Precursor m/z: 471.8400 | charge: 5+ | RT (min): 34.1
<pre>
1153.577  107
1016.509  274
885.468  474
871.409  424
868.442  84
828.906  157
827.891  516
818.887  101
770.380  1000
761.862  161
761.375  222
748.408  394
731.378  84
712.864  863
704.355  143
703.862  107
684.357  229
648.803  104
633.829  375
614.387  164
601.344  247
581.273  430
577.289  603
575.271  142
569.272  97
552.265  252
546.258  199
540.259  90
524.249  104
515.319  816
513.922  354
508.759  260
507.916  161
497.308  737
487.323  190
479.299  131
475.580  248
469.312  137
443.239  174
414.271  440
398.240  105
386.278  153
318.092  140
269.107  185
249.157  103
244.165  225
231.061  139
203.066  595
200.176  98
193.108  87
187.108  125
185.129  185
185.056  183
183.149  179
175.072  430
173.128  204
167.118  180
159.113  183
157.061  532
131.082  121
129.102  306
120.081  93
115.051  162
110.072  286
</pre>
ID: KVSVTVSDDGTLHMHFSRNPK, high
Modifications: none
Molecular formula: C101H163N31O32S
Precursor mass error: -7.0 ppm
Explained intensity: 82%
Protein match: RNA-binding protein NOB1 (NOB1, Q9ULX3)
Protein positions: 295-315
Taxon: Homo sapiens
Neutral mass: 2354.164 Da
Order not shown by the fragments: K1-V4, S17-N19, P20-K21
Assigned peaks:
<pre>
1153.577  107 [y9]
1016.509  274 [y8]
885.468  474 [y7]
871.409  424 [y15²⁺]
868.442  84 [y7-NH3]
828.906  157 [n/a]
827.891  516 [y14²⁺]
818.887  101 [y14-H2O²⁺]
770.380  1000 [y13²⁺]
761.862  161 [y13-NH3²⁺]
761.375  222 [y13-H2O²⁺]
748.408  394 [y6]
731.378  84 [y6-NH3]
712.864  863 [y12²⁺]
704.355  143 [y12-NH3²⁺]
703.862  107 [y12-H2O²⁺]
684.357  229 [y11²⁺]
648.803  104 [n/a]
633.829  375 [y10²⁺]
614.387  164 [b6]
601.344  247 [y5]
581.273  430 [y15³⁺]
577.289  603 [y9²⁺]
575.271  142 [n/a]
569.272  97 [n/a]
552.265  252 [y14³⁺]
546.258  199 [n/a]
540.259  90 [n/a]
524.249  104 [n/a]
515.319  816 [b5]
513.922  354 [y13³⁺]
508.759  260 [y8²⁺]
507.916  161 [n/a]
497.308  737 [b5-H2O]
487.323  190 [a5]
479.299  131 [n/a]
475.580  248 [y12³⁺]
469.312  137 [n/a]
443.239  174 [y7²⁺]
414.271  440 [b4]
398.240  105 [n/a]
386.278  153 [a4]
318.092  140 [int(SDD)]
269.107  185 [int(HM)]
249.157  103 [b5-H2O²⁺]
244.165  225 [y2]
231.061  139 [int(DD)]
203.066  595 [int(SD)]
200.176  98 [a2]
193.108  87 [n/a]
187.108  125 [int(VS)]
185.129  185 [n/a]
185.056  183 [int(SD-H2O)]
183.149  179 [n/a]
175.072  430 [int(SD-CO)]
173.128  204 [n/a]
167.118  180 [n/a]
159.113  183 [int(VS-CO)]
157.061  532 [n/a]
131.082  121 [n/a]
129.102  306 [y1-H2O]
120.081  93 [immonium F]
115.051  162 [n/a]
110.072  286 [immonium H]
</pre>

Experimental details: Taxon: Homo sapiens. Digestion of the proteins employed trypsin. The method of fragmentation was HCD.